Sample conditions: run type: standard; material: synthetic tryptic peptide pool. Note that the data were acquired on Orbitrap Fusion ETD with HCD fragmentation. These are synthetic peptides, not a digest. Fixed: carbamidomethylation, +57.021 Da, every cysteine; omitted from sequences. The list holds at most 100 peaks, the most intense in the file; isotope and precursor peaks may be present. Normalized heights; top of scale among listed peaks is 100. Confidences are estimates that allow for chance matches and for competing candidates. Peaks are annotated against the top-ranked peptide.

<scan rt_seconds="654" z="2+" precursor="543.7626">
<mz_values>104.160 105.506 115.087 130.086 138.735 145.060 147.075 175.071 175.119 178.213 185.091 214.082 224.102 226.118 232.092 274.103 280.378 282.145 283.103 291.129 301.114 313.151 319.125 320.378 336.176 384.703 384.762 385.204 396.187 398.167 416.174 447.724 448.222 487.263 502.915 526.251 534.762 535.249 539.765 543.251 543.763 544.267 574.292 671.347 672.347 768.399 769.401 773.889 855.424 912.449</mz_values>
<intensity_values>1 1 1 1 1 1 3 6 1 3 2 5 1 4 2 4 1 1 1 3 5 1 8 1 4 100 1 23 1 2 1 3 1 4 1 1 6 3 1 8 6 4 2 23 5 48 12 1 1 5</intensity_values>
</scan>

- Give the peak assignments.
  y1 175.119; y4 487.263; y5 574.292; y6 671.347; y6²⁺ 336.176; y7 768.399; y7²⁺ 384.703; y8 855.424; y9 912.449; b2 175.071; b3 232.092; b4 319.125; b5 416.174; y9-H2O²⁺ 447.724; b3-H2O 214.082; b4-H2O 301.114; b5-H2O 398.167; a2 147.075; a4 291.129; precursor-H2O²⁺ 534.762; precursor-NH3²⁺ 535.249; precursor²⁺ 543.763; internal-SG 145.060; internal-SP 185.091; internal-PQ 226.118; internal-SPP 282.145; internal-SPQ 313.151; y7²⁺ M+1 385.204; y9-H2O²⁺ M+1 448.222; precursor²⁺ M+1 544.267; y6 M+1 672.347; y7 M+1 769.401

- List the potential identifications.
    SSGSPPSPQSR (0.99)